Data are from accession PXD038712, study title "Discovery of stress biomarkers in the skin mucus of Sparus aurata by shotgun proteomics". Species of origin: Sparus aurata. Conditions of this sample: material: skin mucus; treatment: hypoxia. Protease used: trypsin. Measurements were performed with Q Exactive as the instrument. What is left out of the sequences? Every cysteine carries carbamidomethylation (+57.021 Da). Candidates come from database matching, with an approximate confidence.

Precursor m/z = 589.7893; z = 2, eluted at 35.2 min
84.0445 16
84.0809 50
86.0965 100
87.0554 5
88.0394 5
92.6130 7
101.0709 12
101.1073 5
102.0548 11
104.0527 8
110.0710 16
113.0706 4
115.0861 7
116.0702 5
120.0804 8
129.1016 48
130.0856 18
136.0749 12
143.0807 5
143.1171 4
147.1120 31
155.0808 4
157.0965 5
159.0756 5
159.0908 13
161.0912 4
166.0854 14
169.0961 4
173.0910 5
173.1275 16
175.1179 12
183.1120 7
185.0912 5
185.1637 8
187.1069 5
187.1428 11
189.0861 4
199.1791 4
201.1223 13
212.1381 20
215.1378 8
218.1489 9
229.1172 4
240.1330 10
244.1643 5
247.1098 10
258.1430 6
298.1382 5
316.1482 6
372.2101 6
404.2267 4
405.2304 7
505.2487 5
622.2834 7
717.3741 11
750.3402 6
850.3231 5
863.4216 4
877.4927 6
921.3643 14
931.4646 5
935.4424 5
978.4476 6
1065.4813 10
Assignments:
y1: 147.11
y5: 622.28
y6: 750.34
y7: 863.42
y8: 978.45
y9: 1065.48
b2: 201.12
b3: 316.15
y1-18: 129.10
y1-17: 130.09
y2-18: 258.14
b2-18: 183.11
b3-18: 298.14
a2: 173.13
imm E-18: 84.04
imm K-17: 84.08
imm L/I: 86.10
imm D: 88.04
imm Q: 101.07
imm K: 101.11
imm E: 102.05
imm M: 104.05
Possible sequences:
1. ISDIQSQMEK: 99%
Modified residues: none | Molecular formula: C48H83N13O19S | Explained intensity: 56% | Source protein: ATP-dependent RNA helicase (DDX18, A0A671WAQ3) | Position in protein: 574-583 | Organism: Sparus aurata